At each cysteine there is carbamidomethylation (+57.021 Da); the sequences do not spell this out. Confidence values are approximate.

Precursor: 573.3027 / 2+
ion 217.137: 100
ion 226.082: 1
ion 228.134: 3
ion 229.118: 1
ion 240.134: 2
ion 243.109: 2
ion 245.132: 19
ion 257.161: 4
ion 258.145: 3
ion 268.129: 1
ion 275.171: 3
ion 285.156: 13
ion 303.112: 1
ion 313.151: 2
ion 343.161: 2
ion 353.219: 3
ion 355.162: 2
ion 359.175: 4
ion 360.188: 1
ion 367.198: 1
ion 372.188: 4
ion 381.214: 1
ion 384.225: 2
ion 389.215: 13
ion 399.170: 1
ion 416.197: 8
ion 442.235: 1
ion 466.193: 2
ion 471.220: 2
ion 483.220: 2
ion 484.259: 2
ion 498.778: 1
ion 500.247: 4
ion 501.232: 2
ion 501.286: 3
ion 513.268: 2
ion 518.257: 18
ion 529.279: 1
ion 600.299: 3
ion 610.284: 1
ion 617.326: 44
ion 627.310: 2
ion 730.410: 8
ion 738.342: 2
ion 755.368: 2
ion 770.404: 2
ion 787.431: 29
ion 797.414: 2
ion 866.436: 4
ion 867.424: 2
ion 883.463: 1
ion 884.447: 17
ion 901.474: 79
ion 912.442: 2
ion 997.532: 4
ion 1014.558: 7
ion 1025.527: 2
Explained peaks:
275.17,y2 +QK
389.22,y3 +N
518.26,y4 +E
617.33,y5 +V
730.41,y6 +I
787.43,y7 +G
901.47,y8 +N
1014.56,y9 +I
245.13,b2 +MI
359.18,b3 +N
416.20,b4 +G
529.28,b5 +I
257.16,y2-18
258.15,y2-17
372.19,y3-17
500.25,y4-18
501.23,y4-17
600.30,y5-17
770.40,y7-17
883.46,y8-18
884.45,y8-17
442.24,y8-18^2
997.53,y9-17
498.78,y9-18^2
399.17,b4-17
217.14,a2
501.29,a5
228.13,internal IN
229.12,internal VE
243.11,internal NQ
285.16,internal ING
343.16,internal VEN
384.23,internal NGIV
471.22,internal VENQ
Best hit: MINGIVENQK
Probability: 0.99
Other possibilities: none in contention
Modified residues: none | Theoretical neutral mass: 1144.5910 Da | Share of listed intensity explained: 91% | Bond coverage: 8 of 9 | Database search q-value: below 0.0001 | Protein: Sensitive to high expression protein 9, mitochondrial (CTHT_0037090, G0S7P7) | Taxon: Chaetomium thermophilum

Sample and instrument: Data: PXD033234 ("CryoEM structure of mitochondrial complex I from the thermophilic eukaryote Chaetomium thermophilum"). The sample was taken from Thermochaetoides thermophila. Recorded for this sample: material: purified mitochondrial complex I. enzyme=trypsin. For these measurements the instrument was Orbitrap Fusion Lumos and fragmentation was done by HCD.